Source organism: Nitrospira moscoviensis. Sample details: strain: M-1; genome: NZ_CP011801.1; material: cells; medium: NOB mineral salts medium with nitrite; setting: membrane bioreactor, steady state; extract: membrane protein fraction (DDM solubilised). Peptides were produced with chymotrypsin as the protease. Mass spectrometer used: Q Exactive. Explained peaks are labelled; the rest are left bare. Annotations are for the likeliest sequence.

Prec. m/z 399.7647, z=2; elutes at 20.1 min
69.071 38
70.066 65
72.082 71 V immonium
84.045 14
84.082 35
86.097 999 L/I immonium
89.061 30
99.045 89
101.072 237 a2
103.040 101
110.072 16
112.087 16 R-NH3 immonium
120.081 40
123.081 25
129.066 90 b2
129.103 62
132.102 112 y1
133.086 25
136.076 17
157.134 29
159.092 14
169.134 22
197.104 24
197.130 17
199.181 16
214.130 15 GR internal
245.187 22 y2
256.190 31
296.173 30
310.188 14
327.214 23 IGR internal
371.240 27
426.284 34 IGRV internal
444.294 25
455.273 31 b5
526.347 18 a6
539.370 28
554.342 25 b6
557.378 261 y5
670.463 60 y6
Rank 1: GAIGRVLL
Confidence: secure
Competing matches: none
Bonds covered: 5 of 7
Source protein: Putative Universal stress protein UspA (NITMOv2_3819, A0A0K2GH77)
Location: 259-266